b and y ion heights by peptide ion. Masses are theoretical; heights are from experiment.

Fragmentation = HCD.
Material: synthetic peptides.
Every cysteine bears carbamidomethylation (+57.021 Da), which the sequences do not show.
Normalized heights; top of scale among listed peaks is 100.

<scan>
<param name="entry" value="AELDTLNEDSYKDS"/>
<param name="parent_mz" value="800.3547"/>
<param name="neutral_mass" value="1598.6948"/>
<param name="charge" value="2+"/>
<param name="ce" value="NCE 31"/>
<mz>201.087 314.171 429.198 700.315 957.380 1171.511 1251.538 1286.538 1399.622</mz>
<intensity>100 15 41 21 1 16 1 21 10</intensity>
<label>"b2" "b3" "b4" "y12++" "y8" "y10" "b11" "y11" "y12"</label>
</scan>

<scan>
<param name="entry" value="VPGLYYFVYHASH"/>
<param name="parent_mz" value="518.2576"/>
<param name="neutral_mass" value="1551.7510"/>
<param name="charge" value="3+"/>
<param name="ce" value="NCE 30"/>
<mz>156.077 197.128 243.109 254.150 307.638 314.146 357.172 430.706 451.205 512.238 593.769 614.268 650.311 678.822 693.361 699.348 713.337 727.349 840.429 860.405 1023.468 1186.532 1356.637</mz>
<intensity>43 32 27 14 27 38 14 27 57 27 49 100 11 49 8 11 51 41 24 59 35 22 8</intensity>
<label>"y1" "b2" "y2" "b3" "y5++" "y3" "y6++" "y7++" "y4" "y8++" "y9++" "y5" "y10++" "y11++" "b6" "b12++" "y6" "y12++" "b7" "y7" "y8" "y9" "y11"</label>
</scan>

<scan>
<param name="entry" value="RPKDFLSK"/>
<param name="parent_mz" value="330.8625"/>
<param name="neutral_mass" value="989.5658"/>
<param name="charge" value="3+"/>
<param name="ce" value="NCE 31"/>
<mz>147.113 234.145 249.145 254.161 322.679 347.229 382.256 494.297 497.283 609.324 644.352</mz>
<intensity>43 100 15 80 9 34 30 10 71 10 11</intensity>
<label>"y1" "y2" "b4++" "b2" "b5++" "y3" "b3" "y4" "b4" "y5" "b5"</label>
</scan>

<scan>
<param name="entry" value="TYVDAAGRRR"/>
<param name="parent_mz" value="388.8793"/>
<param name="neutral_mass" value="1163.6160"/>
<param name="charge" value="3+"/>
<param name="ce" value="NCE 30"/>
<mz>175.119 265.118 343.712 401.226 450.760 532.291</mz>
<intensity>30 11 43 27 100 24</intensity>
<label>"y1" "b2" "y6++" "y7++" "y8++" "y9++"</label>
</scan>

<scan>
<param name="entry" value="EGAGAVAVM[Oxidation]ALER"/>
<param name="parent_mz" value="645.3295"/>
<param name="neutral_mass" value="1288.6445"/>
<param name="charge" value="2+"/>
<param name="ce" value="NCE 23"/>
<mz>175.119 187.071 258.108 304.162 315.130 386.167 417.246 452.750 485.235 488.283 516.779 552.298 556.273 580.808 635.318 655.341 734.387 802.376 805.424 904.492 975.529 986.498 1032.551 1103.588 1115.540</mz>
<intensity>10 6 7 13 5 25 6 4 24 10 3 6 11 3 28 6 37 3 100 54 9 2 13 1 2</intensity>
<label>"y1" "b2" "b3" "y2" "b4" "b5" "y3" "y8++" "b6" "y4" "y10++" "y11++" "b7" "y12++" "y5" "b8" "y6" "b9" "y7" "y8" "y9" "b11" "y10" "y11" "b12"</label>
</scan>

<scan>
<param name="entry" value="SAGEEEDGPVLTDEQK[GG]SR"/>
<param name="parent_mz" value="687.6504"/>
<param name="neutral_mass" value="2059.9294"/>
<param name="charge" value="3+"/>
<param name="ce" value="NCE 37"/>
<mz>159.076 175.119 216.098 262.151 345.140 474.183 489.236 504.289 545.778 603.226 632.347 643.839 672.349 718.253 761.390 775.274 872.327 876.417 971.395 977.465 987.456 1090.549 1189.617 1286.670 1343.691 1458.718</mz>
<intensity>45 12 18 18 6 4 2 22 1 2 31 3 2 2 53 9 2 54 4 100 2 60 10 12 9 5</intensity>
<label>"b2" "y1" "b3" "y2" "b4" "b5" "y7++" "y3" "y8++" "b6" "y4" "y10++" "y11++" "b7" "y5" "b8" "b9" "y6" "b10" "y7" "y17++" "y8" "y9" "y10" "y11" "y12"</label>
</scan>

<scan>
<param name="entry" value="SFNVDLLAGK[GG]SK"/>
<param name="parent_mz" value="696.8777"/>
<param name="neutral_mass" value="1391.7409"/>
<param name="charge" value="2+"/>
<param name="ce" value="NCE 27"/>
<mz>147.113 234.145 235.108 349.151 448.219 533.304 563.246 579.828 604.341 676.330 717.425 789.414 830.509 860.451 945.536 1044.605 1158.648</mz>
<intensity>14 12 25 40 16 52 10 14 71 59 59 18 28 6 100 29 19</intensity>
<label>"y1" "y2" "b2" "b3" "b4" "y4" "b5" "y10++" "y5" "b6" "y6" "b7" "y7" "b8" "y8" "y9" "y10"</label>
</scan>

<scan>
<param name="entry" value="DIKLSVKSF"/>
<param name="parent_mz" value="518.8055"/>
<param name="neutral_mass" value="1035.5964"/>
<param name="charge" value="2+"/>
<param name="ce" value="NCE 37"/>
<mz>166.086 229.118 253.118 357.213 381.213 404.750 436.266 461.292 470.297 480.282 567.314 656.398 680.398 784.493 808.493</mz>
<intensity>100 15 90 10 92 53 8 6 46 21 56 12 59 5 46</intensity>
<label>"y1" "b2" "y2" "b3" "y3" "y7++" "b8++" "y8++" "b4" "y4" "y5" "b6" "y6" "b7" "y7"</label>
</scan>

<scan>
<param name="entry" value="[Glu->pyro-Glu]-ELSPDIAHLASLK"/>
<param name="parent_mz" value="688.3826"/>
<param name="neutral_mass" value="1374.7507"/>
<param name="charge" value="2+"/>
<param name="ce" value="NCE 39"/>
<mz>147.113 225.123 260.197 312.155 334.708 347.229 418.266 426.769 524.235 531.350 532.809 637.319 668.409 708.356 739.446 845.415 852.530 958.499 967.557 1064.610</mz>
<intensity>100 24 32 38 17 43 76 8 31 45 23 11 51 14 56 29 21 8 27 23</intensity>
<label>"y1" "b2" "y2" "b3" "y6++" "y3" "y4" "y8++" "b5" "y5" "y10++" "b6" "y6" "b7" "y7" "b8" "y8" "b9" "y9" "y10"</label>
</scan>

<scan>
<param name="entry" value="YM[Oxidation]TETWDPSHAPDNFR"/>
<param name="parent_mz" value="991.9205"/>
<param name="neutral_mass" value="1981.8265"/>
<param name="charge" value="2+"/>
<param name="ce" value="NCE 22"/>
<mz>175.119 311.106 436.230 541.196 642.244 648.310 719.347 828.323 836.871 856.406 943.350 1040.491 1155.518 1264.494 1335.531 1341.597 1442.645 1547.611</mz>
<intensity>5 7 14 8 7 44 18 6 15 5 50 100 16 10 25 10 8 9</intensity>
<label>"y1" "b2" "y3" "b4" "b5" "y5" "y6" "b6" "y14++" "y7" "b7" "y9" "y10" "b10" "b11" "y11" "y12" "b13"</label>
</scan>